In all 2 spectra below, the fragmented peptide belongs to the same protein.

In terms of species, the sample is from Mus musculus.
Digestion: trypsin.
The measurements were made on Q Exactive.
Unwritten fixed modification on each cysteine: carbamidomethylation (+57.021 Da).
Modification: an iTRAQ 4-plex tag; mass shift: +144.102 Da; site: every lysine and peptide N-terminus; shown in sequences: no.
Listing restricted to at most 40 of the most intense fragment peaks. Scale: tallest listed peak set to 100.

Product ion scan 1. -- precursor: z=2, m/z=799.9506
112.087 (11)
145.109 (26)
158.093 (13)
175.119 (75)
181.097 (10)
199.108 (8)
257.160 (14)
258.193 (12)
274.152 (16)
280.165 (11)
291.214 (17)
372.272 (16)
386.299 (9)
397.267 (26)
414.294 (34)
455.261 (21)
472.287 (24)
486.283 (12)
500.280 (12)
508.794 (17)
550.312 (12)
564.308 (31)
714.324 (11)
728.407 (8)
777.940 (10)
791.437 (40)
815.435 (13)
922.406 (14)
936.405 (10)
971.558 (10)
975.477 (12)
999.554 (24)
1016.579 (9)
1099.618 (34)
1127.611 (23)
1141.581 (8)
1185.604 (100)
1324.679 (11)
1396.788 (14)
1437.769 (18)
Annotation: y1+ = 175.12; y4+ = 472.29; y6+ = 728.41; y7+ = 815.44; y10+ = 1185.60; b1+ = 258.19; b2+ = 414.29; b7+ = 999.55; b7++ = 500.28; b8+ = 1127.61; b8++ = 564.31; y1-NH3+ = 158.09; y2-NH3+ = 257.16; y4-NH3+ = 455.26; y11-NH3+ = 1324.68; b2-NH3+ = 397.27; a2+ = 386.30; a7+ = 971.56; a8+ = 1099.62; parent-NH3++ = 791.44; internal-PT-H2O = 181.10; internal-PT = 199.11; internal-PLCSQQ = 714.32; R-NH3 immonium = 112.09; tag ion = 145.11
First choice: LRPLCSQQPTVR (very strong)

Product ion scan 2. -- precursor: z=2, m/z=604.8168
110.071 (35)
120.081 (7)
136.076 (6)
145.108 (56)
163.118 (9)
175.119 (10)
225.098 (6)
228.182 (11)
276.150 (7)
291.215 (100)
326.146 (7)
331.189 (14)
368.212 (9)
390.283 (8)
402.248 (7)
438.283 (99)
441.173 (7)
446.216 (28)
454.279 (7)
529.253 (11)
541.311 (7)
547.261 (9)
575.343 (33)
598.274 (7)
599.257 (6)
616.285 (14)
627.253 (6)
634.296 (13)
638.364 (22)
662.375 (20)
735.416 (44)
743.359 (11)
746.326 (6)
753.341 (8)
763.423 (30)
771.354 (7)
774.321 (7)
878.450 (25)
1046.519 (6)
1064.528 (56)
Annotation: y1+ = 291.22; y2+ = 438.28; y3+ = 575.34; y4+ = 662.38; y5+ = 763.42; y6+ = 878.45; b1+ = 331.19; b2+ = 446.22; b3+ = 547.26; b4+ = 634.30; b5+ = 771.35; b3-H2O+ = 529.25; b4-H2O+ = 616.29; b5-H2O+ = 753.34; a5+ = 743.36; internal-SH = 225.10; internal-TSH = 326.15; internal-DTSH = 441.17; H immonium = 110.07; F immonium = 120.08; tag ion = 145.11
First choice: WDTSHFK (very strong)

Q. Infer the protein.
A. Sperm microtubule inner protein 6 (Spmip6, F7CUE2).

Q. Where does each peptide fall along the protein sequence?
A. LRPLCSQQPTVR (142-153), WDTSHFK (183-189).

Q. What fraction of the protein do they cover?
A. The protein has 215 residues and they cover 19 of them (9%).